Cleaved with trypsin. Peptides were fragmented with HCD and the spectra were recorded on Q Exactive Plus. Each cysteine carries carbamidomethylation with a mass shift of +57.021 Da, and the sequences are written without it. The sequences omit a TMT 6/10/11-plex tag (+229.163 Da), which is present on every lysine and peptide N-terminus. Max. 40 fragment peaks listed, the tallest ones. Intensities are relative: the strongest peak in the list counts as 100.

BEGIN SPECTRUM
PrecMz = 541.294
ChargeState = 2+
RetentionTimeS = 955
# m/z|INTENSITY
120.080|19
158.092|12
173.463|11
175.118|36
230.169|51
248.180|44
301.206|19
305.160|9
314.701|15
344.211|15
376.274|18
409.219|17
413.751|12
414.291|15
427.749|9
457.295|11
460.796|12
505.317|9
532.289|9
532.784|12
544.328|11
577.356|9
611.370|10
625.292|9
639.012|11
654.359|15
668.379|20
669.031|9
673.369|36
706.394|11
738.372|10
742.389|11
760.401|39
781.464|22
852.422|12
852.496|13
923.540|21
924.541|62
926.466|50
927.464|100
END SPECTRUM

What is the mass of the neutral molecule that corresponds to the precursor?
1080.573 Da, found by subtracting 1.00728 from the m/z and multiplying the difference by 2.

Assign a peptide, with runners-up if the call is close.
NLSESFR
Assignment confidence: 99%
Could also be: -

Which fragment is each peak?
ion	m/z
imm F	120.080
y1-NH3	158.092
y1	175.118
whole tag	230.169
y2-NH3	305.160
b1	344.211
y3	409.219
b2	457.295
p-H2O(2+)	532.289
p-NH3(2+)	532.784
b3	544.328
y5	625.292
b4	673.369
y6	738.372
b5-H2O	742.389
b5	760.401